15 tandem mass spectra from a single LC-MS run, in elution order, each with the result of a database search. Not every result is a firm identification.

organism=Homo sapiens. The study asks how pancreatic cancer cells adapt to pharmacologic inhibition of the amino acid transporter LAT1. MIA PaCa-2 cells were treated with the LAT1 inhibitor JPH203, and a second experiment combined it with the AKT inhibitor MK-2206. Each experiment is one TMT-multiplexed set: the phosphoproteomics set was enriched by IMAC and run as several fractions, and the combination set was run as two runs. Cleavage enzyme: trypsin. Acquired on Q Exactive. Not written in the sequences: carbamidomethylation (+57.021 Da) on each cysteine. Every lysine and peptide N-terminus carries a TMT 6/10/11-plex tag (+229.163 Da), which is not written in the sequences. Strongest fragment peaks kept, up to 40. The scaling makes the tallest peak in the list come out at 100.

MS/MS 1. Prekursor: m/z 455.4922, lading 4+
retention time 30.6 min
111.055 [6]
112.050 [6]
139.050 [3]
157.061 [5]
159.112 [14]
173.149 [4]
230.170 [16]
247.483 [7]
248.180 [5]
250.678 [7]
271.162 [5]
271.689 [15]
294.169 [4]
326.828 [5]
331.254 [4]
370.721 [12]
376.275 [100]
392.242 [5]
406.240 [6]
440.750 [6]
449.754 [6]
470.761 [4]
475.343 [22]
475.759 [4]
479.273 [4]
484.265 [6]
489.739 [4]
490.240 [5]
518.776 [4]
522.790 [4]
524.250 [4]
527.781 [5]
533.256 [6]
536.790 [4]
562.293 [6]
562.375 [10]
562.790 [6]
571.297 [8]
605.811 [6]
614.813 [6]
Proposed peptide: RRES(ph)ASSSSSVK
Estimated probability: 98%
Other contenders: none close
PTMs: phosphorylation on S4; Mass error: -0.3 ppm
Fragment annotation:
mz,ion
230.170,cleaved tag
271.689,b2²⁺
370.721,b4-H3PO4²⁺
376.275,y1
406.240,b5-H3PO4²⁺
449.754,b6-H3PO4²⁺
475.343,y2
489.739,b6-H2O²⁺
490.240,b6-NH3²⁺
533.256,b7-H2O²⁺
536.790,b8-H3PO4²⁺
562.375,y3

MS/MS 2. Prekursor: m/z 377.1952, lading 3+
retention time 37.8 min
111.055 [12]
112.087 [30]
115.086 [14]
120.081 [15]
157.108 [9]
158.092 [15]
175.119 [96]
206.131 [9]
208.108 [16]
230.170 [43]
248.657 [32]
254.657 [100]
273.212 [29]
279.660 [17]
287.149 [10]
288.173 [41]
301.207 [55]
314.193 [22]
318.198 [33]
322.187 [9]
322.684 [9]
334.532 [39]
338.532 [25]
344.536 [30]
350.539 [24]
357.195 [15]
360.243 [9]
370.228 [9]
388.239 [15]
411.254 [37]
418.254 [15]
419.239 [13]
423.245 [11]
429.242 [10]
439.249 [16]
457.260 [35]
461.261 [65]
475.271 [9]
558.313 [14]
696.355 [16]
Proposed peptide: ASS(ph)PFRR
Estimated probability: 98%
Other contenders: none close
PTMs: phosphorylation on S3; Mass error: -0.6 ppm
Fragment annotation:
mz,ion
112.087,imm(R-NH3)
120.081,imm(F)
157.108,y1-H2O
158.092,y1-NH3
175.119,y1
230.170,cleaved tag
273.212,a1
279.660,y4-NH3²⁺
288.173,y4²⁺
301.207,b1
314.193,y2-NH3
322.684,y5-H3PO4²⁺
344.536,precursor-H3PO4³⁺
360.243,a2
370.228,b2-H2O
388.239,b2
429.242,b6-H3PO4²⁺
457.260,b3-H3PO4
461.261,y3-NH3
558.313,y4-NH3

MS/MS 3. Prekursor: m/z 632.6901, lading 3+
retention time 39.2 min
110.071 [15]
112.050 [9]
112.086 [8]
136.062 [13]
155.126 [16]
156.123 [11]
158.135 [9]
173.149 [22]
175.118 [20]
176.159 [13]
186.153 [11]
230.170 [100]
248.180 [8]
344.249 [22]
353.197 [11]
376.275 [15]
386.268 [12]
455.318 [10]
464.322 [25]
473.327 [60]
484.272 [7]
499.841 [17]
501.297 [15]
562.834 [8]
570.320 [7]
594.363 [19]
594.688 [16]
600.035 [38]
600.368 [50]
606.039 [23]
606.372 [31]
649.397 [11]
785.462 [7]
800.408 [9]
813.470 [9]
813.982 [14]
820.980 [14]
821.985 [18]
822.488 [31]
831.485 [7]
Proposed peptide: RDS(ph)TEAPKPK
Estimated probability: 80%
Other contenders: RDST(ph)EAPKPK, 20%
The peaks do not settle the modification site.
Fragment annotation (first sequence):
mz,ion
112.086,imm(R-NH3)
230.170,cleaved tag
376.275,y1
386.268,b1
455.318,y2-H2O
464.322,y4²⁺
473.327,y2
484.272,b2-NH3
499.841,y5²⁺
501.297,b2
570.320,b3-H3PO4
600.035,precursor-H3PO4³⁺
600.368,precursor-H3PO4³⁺ iso1
606.372,y7-NH3²⁺
649.397,y8-H3PO4²⁺
800.408,b5-H3PO4

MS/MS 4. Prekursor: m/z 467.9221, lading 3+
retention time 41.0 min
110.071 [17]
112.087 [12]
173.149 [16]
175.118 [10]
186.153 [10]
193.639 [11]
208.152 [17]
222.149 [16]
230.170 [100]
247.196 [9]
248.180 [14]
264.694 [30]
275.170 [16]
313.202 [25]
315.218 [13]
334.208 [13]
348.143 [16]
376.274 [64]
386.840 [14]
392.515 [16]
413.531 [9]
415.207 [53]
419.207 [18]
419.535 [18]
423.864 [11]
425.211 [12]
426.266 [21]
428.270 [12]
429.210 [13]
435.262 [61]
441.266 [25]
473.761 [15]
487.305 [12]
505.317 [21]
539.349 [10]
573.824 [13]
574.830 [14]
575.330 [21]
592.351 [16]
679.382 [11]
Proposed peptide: RGLS(ph)SSEK
Estimated probability: 98%
Other contenders: none close
PTMs: phosphorylation on S4; Mass error: +1.0 ppm
Fragment annotation:
mz,ion
112.087,imm(R-NH3)
193.639,b1²⁺
222.149,b2²⁺
230.170,cleaved tag
313.202,b4-H3PO4²⁺
376.274,y1
426.266,b2-NH3
435.262,precursor-H3PO4³⁺
487.305,y2-H2O
505.317,y2
539.349,b3-NH3
592.351,y3
679.382,y4

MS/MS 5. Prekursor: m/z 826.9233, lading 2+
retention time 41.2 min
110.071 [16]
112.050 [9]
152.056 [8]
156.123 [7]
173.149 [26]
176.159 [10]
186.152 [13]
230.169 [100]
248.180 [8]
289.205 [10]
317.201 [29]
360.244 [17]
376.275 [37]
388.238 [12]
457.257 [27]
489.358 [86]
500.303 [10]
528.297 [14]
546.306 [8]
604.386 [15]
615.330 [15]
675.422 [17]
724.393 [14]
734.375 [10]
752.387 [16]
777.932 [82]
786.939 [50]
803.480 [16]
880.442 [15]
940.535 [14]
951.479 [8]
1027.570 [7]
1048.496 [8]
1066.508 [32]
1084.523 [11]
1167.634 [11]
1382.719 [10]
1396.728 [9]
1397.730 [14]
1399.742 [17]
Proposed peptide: SAS(ph)ASHQADIK
Estimated probability: 70%
Other contenders: SASAS(ph)HQADIK, 30%
The peaks do not settle the modification site.
Fragment annotation (first sequence):
mz,ion
110.071,imm(H)
230.169,cleaved tag
289.205,a1
317.201,b1
360.244,a2
376.275,y1
388.238,b2
457.257,b3-H3PO4
489.358,y2
528.297,b4-H3PO4
604.386,y3
615.330,b5-H3PO4
675.422,y4
752.387,b6-H3PO4
777.932,precursor-H3PO4²⁺
803.480,y5
880.442,b7-H3PO4
940.535,y6
951.479,b8-H3PO4
1027.570,y7
1066.508,b9-H3PO4
1167.634,y9-H3PO4

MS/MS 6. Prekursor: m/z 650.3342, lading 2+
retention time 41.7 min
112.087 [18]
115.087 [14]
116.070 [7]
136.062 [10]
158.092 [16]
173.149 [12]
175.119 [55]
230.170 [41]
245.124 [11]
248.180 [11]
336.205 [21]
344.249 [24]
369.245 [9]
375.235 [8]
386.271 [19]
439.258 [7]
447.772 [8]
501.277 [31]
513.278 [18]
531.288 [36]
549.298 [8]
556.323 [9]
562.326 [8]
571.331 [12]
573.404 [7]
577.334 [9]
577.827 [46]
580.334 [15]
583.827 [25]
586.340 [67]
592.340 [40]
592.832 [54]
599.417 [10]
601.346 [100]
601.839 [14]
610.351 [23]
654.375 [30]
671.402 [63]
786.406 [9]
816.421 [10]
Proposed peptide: RLGDSS(ph)LSR
Estimated probability: 70%
Other contenders: RLGDS(ph)SLSR, 30%
The peaks do not settle the modification site.
Fragment annotation (first sequence):
mz,ion
112.087,imm(R-NH3)
158.092,y1-NH3
175.119,y1
230.170,cleaved tag
245.124,y2-NH3
336.205,b4²⁺
375.235,y3
386.271,b1
531.288,y5-H3PO4
601.346,precursor-H3PO4²⁺
654.375,b4-NH3
671.402,b4
816.421,y8-H3PO4

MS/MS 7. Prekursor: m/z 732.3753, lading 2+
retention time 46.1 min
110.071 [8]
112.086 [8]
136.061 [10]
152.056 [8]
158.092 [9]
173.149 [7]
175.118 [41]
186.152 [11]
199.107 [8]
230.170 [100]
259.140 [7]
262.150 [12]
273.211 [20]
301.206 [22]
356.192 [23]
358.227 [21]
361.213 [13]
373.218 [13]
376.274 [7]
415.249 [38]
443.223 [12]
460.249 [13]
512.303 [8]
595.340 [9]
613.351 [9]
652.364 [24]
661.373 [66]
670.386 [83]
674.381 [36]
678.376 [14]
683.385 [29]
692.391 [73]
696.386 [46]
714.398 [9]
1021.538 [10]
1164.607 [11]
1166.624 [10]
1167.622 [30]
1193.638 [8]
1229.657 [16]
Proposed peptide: AGGPTT(ph)PLSPTR
Estimated probability: 95%
Other contenders: none close
PTMs: phosphorylation on T6; Mass error: -1.6 ppm
Fragment annotation:
mz,ion
112.086,imm(R-NH3)
158.092,y1-NH3
175.118,y1
199.107,PT internal
230.170,cleaved tag
259.140,y2-NH3
273.211,a1
301.206,b1
356.192,y3-NH3
358.227,b2
373.218,y3
415.249,b3
443.223,y4-NH3
460.249,y4
512.303,b4
595.340,b5-H2O
613.351,b5
670.386,y6
683.385,precursor-H3PO4²⁺
696.386,b6-H3PO4

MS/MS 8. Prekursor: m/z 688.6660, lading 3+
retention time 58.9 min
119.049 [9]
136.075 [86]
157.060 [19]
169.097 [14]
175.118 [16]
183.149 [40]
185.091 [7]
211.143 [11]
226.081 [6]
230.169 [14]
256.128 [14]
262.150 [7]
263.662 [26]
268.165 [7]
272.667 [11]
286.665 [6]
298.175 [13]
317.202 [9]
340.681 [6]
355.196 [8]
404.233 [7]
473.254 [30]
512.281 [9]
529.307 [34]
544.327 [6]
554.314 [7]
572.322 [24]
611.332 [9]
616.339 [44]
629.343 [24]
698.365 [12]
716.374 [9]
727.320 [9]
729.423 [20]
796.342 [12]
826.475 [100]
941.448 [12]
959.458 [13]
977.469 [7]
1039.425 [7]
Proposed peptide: SSS(ph)VGSSSSYPISPAVSR
Estimated probability: 95%
Other contenders: none close
PTMs: phosphorylation on S3; Mass error: -0.7 ppm
Fragment annotation:
mz,ion
136.075,imm(Y)
169.097,PA internal
175.118,y1
183.149,PI-CO internal
185.091,SP internal
211.143,PI internal
230.169,cleaved tag
256.128,SPA internal
262.150,y2
268.165,PAV internal
298.175,PIS internal
317.202,b1
355.196,SPAV internal
404.233,b2
473.254,b3-H3PO4
512.281,y5-NH3
529.307,y5
572.322,b4-H3PO4
616.339,y6
629.343,b5-H3PO4
716.374,b6-H3PO4
727.320,b5
729.423,y7
796.342,b6-H2O
826.475,y8
977.469,b9-H3PO4

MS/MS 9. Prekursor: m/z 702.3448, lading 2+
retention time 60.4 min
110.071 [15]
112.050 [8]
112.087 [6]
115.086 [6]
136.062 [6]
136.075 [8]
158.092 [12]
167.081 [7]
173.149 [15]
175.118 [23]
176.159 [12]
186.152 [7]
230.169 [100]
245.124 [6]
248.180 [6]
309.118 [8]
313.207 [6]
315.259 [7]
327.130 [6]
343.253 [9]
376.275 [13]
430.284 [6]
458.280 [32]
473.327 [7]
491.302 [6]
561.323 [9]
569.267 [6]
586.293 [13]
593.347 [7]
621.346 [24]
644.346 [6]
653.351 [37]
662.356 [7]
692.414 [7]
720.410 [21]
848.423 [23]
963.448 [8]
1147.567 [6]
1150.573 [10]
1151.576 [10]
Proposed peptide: LDYVPS(ph)SASR
Estimated probability: 45%
Other contenders: LDYVPSS(ph)ASR, 45%; LDYVPSSAS(ph)R, 5%
The peaks do not settle the modification site.
Fragment annotation (first sequence):
mz,ion
112.087,imm(R-NH3)
136.075,imm(Y)
158.092,y1-NH3
175.118,y1
230.169,cleaved tag
245.124,y2-NH3
315.259,a1
343.253,b1
430.284,a2
458.280,b2
586.293,y6-H3PO4
593.347,a3
621.346,b3
653.351,precursor-H3PO4²⁺
692.414,a4
720.410,b4
848.423,y8-H3PO4
963.448,y9-H3PO4

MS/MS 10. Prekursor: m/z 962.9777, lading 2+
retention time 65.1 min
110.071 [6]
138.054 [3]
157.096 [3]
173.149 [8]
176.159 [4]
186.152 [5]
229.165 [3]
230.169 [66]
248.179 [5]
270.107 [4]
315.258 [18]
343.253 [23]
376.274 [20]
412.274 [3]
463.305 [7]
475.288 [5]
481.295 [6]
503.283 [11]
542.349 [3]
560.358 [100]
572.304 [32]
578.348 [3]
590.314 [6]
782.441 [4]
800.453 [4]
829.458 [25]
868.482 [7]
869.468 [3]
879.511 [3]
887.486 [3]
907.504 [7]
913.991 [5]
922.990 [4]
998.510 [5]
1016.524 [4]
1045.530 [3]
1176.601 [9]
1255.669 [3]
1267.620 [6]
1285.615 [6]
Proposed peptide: LCS(ph)PLSEPGDPSK
Estimated probability: 98%
Other contenders: none close
PTMs: phosphorylation on S3; Mass error: -0.5 ppm
Fragment annotation:
mz,ion
230.169,cleaved tag
270.107,PGD internal
315.258,a1
343.253,b1
376.274,y1
463.305,y2
475.288,a2
503.283,b2
542.349,y3-H2O
560.358,y3
572.304,b3-H3PO4
782.441,b5-H3PO4
829.458,y6
869.468,b6-H3PO4
913.991,precursor-H3PO4²⁺
998.510,b7-H3PO4
1045.530,y8
1255.669,y10
1267.620,b10-H3PO4

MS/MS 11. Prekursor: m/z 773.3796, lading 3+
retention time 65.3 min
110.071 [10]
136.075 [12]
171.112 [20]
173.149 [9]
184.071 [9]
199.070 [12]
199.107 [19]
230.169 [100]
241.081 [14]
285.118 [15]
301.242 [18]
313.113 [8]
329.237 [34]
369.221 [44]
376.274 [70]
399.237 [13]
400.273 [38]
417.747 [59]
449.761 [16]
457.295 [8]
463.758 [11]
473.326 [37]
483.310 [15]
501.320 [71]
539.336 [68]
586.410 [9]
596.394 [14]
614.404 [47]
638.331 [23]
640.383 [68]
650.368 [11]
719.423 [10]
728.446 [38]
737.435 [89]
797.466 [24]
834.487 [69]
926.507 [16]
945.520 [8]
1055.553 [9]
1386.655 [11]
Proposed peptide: VATLNS(ph)EEESDPPTYK
Estimated probability: 99%
Other contenders: none close
PTMs: phosphorylation on S6; Mass error: +1.6 ppm
Fragment annotation:
mz,ion
136.075,imm(Y)
171.112,PT-CO internal
199.107,PT internal
230.169,cleaved tag
301.242,a1
329.237,b1
369.221,y4²⁺
376.274,y1
400.273,b2
417.747,y5²⁺
473.326,a3
483.310,b3-H2O
501.320,b3
539.336,y2
586.410,a4
596.394,b4-H2O
614.404,b4
640.383,y3
719.423,y4-H2O
728.446,b5
737.435,y4
797.466,b6-H3PO4
834.487,y5
926.507,b7-H3PO4
1055.553,b8-H3PO4
1386.655,b11-H3PO4

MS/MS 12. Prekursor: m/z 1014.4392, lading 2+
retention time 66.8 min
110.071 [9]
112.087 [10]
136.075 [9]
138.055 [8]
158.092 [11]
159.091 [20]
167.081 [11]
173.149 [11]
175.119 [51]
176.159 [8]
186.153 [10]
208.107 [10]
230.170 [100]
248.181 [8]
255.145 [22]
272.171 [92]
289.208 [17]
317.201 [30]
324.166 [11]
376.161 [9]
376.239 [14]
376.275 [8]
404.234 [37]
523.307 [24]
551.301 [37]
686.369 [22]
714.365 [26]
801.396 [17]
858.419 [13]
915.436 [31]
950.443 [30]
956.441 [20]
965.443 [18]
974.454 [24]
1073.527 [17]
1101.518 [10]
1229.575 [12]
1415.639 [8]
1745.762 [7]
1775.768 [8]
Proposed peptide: SSFYSGGWQEGSSS(ph)PR
Estimated probability: 85%
Other contenders: SSFYSGGWQEGSS(ph)SPR, 10%; SSFYSGGWQEGS(ph)SSPR, 5%
The peaks do not settle the modification site.
PTMs: phosphorylation on S14; Mass error: +0.7 ppm
Fragment annotation (first sequence):
mz,ion
112.087,imm(R-NH3)
136.075,imm(Y)
158.092,y1-NH3
159.091,imm(W)
175.119,y1
230.170,cleaved tag
255.145,y2-NH3
272.171,y2
289.208,a1
317.201,b1
376.239,a2
404.234,b2
523.307,a3
551.301,b3
686.369,a4
714.365,b4
801.396,b5
858.419,b6
915.436,b7
965.443,precursor-H3PO4²⁺
1073.527,a8
1101.518,b8
1229.575,b9
1415.639,b11

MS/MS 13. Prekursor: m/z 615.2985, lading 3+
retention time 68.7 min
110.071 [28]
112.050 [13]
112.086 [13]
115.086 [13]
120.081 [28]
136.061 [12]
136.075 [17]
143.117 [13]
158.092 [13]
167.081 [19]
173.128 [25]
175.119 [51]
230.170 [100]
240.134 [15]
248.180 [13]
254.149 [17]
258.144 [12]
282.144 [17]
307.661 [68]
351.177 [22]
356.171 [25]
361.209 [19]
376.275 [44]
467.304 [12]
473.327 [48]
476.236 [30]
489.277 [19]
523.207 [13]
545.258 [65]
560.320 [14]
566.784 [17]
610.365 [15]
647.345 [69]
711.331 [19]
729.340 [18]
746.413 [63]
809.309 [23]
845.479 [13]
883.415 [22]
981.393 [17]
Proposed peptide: MDS(ph)PSATVVSAVQSR
Estimated probability: 98%
Other contenders: none close
PTMs: phosphorylation on S3; Mass error: -0.7 ppm
Fragment annotation:
mz,ion
112.086,imm(R-NH3)
158.092,y1-NH3
175.119,y1
230.170,cleaved tag
240.134,VSA-H2O internal
258.144,VSA internal
361.209,b1
476.236,b2
489.277,y4
545.258,b3-H3PO4
647.345,y6
729.340,b5-H3PO4
746.413,y7
809.309,b5-H2O
845.479,y8
981.393,b7-H2O

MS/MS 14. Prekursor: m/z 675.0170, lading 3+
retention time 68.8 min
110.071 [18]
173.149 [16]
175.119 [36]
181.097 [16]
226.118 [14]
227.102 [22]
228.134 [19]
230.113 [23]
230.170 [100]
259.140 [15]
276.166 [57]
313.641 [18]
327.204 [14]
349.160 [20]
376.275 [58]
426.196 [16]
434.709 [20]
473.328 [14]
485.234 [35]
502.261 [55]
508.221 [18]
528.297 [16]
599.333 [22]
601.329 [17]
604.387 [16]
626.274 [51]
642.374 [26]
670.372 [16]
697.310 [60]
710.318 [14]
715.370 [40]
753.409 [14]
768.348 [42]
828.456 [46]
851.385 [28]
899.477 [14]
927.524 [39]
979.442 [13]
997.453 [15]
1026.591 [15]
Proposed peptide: ST(ph)QAATQVVLNVPETR
Estimated probability: 75%
Other contenders: S(ph)TQAATQVVLNVPETR, 20%
The peaks do not settle the modification site.
Fragment annotation (first sequence):
mz,ion
175.119,y1
227.102,PE internal
228.134,QV internal
230.113,TQ internal
230.170,cleaved tag
259.140,y2-NH3
276.166,y2
327.204,QVV internal
485.234,y4-NH3
502.261,y4
528.297,b3-H3PO4
599.333,b4-H3PO4
601.329,y5
626.274,b3
670.372,b5-H3PO4
697.310,b4
715.370,y6
768.348,b5
828.456,y7
851.385,b6-H2O
899.477,b7-H3PO4
927.524,y8
979.442,b7-H2O
997.453,b7
1026.591,y9

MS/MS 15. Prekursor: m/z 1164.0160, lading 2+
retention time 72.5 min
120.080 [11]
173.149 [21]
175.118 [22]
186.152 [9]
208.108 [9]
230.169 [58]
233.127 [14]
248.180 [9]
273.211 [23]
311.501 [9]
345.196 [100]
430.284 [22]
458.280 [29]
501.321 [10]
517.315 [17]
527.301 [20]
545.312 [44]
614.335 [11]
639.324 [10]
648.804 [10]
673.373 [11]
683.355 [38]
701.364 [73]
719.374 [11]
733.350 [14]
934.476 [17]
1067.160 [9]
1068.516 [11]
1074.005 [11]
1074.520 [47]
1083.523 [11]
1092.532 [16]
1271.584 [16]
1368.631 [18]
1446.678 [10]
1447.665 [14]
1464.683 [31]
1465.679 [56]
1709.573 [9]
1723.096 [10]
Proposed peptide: DLSSSPPGPYGQEM(ox)Y(ph)AFR
Estimated probability: 35%
Other contenders: DLSSSPPGPY(ph)GQEM(ox)YAFR, 35%; DLSSS(ph)PPGPYGQEM(ox)YAFR, 10%; DLSS(ph)SPPGPYGQEM(ox)YAFR, 5%
The peaks do not settle the modification site.
Fragment annotation (first sequence):
mz,ion
120.080,imm(F)
175.118,y1
230.169,cleaved tag
345.196,b1
430.284,a2
458.280,b2
517.315,a3
527.301,b3-H2O
545.312,b3
614.335,b4-H2O
701.364,b5-H2O
719.374,b5